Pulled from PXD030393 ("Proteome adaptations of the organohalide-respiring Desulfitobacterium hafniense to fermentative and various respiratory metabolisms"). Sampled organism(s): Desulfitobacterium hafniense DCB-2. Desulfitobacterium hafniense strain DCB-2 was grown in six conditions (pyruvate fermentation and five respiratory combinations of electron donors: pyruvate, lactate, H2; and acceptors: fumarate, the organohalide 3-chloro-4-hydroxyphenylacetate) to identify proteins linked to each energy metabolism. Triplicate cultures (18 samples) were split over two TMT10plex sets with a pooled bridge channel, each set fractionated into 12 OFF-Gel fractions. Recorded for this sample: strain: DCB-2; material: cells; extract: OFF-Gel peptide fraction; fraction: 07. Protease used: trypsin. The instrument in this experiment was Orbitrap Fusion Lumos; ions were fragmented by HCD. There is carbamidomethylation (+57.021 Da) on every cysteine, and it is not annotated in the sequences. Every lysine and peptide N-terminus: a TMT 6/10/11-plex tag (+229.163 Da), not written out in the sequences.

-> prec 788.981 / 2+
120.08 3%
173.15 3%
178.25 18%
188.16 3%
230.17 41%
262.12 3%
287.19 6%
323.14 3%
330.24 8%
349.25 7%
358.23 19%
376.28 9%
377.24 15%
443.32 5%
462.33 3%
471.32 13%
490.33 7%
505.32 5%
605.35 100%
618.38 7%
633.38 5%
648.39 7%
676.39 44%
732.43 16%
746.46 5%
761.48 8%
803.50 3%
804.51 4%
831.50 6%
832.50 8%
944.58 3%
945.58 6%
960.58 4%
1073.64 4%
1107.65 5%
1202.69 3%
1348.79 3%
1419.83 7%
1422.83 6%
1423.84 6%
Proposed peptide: GAIFNVLQEK (99%)
Modified residues: only the fixed ones
Elemental formula: C67[13C]8H123N15[15N]2O19
Share of listed intensity explained: 36%
From protein: Methyltransferase (Dhaf_3830, B8FRT6)
Protein positions: 30-39
Taxon: Desulfitobacterium hafniense
Marked peaks:
120.08 3% imm(F)
173.15 3% ?
178.25 18% ?
188.16 3% ?
230.17 41% whole tag
262.12 3% ?
287.19 6% b1+
323.14 3% ?
330.24 8% a2+
349.25 7% ?
358.23 19% b2+
376.28 9% y1+
377.24 15% ?
443.32 5% a3+
462.33 3% ?
471.32 13% b3+
490.33 7% ?
505.32 5% y2+
605.35 100% ?
618.38 7% b4+
633.38 5% y3+
648.39 7% ?
676.39 44% ?
732.43 16% b5+
746.46 5% y4+
761.48 8% ?
803.50 3% a6+
804.51 4% ?
831.50 6% b6+
832.50 8% ?
944.58 3% b7+
945.58 6% ?
960.58 4% ?
1073.64 4% ?
1107.65 5% ?
1202.69 3% ?
1348.79 3% ?
1419.83 7% ?
1422.83 6% ?
1423.84 6% ?